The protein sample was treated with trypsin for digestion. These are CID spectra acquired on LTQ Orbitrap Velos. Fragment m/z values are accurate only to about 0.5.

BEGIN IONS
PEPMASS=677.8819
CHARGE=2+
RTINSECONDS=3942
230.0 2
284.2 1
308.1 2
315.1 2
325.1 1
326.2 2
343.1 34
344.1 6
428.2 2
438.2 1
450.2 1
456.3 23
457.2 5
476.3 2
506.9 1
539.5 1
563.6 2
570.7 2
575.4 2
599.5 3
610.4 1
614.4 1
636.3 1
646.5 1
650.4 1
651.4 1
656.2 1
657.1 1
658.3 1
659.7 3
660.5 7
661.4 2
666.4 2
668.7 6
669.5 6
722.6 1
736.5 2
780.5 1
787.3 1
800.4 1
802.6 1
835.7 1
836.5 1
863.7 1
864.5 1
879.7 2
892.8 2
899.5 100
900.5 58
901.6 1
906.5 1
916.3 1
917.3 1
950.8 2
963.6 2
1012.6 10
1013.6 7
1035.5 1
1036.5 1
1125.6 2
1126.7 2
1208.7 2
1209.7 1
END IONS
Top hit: NDLIPNLVETVK (99%)
Molecular formula: C60H103N15O20 | Backbone bonds with an ion: 4 of 11 | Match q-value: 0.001 | Order taken from the database: N1-D2, P5-V8, E9-K12
Matched peaks: b2 (230.0) | a3 (315.1) | b3-NH3 (326.2) | b3 (343.1) | b4 (456.3) | b4 M+1 (457.2) | y4 (476.3) | y10++ (563.6) | y8 (899.5) | y8 M+1 (900.5) | y9 (1012.6) | y9 M+1 (1013.6) | y10 (1125.6) | y10 M+1 (1126.7)